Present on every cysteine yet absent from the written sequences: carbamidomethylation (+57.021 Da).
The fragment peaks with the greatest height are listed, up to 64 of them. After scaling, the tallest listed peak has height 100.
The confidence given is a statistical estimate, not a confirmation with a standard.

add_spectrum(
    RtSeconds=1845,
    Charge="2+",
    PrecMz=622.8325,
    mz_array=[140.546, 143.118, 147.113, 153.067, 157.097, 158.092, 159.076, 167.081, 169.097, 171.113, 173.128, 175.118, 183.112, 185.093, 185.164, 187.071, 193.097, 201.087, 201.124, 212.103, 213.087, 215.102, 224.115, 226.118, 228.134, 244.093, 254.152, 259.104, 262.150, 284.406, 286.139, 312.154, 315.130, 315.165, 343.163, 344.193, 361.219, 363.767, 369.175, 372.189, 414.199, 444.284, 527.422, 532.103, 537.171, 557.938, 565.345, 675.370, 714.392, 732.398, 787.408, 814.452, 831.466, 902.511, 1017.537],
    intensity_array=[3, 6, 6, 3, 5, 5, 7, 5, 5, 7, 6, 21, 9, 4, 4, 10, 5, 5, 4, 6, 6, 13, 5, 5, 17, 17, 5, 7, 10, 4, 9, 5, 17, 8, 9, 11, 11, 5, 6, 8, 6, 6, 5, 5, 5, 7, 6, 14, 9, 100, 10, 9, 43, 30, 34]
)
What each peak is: 175.118 [y1 +R], 262.150 [y2 +S], 361.219 [y3 +V], 675.370 [y6 +SNI], 732.398 [y7 +G], 831.466 [y8 +V], 902.511 [y9 +A], 1017.537 [y10 +D], 228.134 [b3 +GAV], 343.163 [b4 +D], 414.199 [b5 +A], 158.092 [y1-NH3], 344.193 [y3-NH3], 714.392 [y7-H2O], 315.165 [a4], 143.118 [internal AV-CO], 157.097 [internal VG], 159.076 [internal DA-CO], 171.113 [internal AV], 187.071 [internal DA], 215.102 [internal VD], 259.104 [internal GSN], 286.139 [internal AVD], 372.189 [internal GSNI]
Likeliest peptide: GAVDAVGSNIVSR (prob. 0.99)
Modified residues: none
Molecular formula: C51H89N17O19
Calculated monoisotopic mass: 1243.6521 Da
Backbone bonds with an ion: 8 of 12
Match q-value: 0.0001
Residues the ladder does not order: G1-V3, S8-I10

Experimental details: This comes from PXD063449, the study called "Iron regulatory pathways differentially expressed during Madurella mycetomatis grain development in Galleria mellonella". Species sampled: Madurella mycetomatis. Sample details: strain: MM55; material: mycelia; treatment: iron limitation; time: 7 days; medium: iron-deplete yeast nitrogen base with glucose and glutamine, pH 6.5; extract: SDS lysate, FASP tryptic digest. The proteins were cleaved with trypsin. Mass spectrometer: Q Exactive. Fragmentation method: HCD.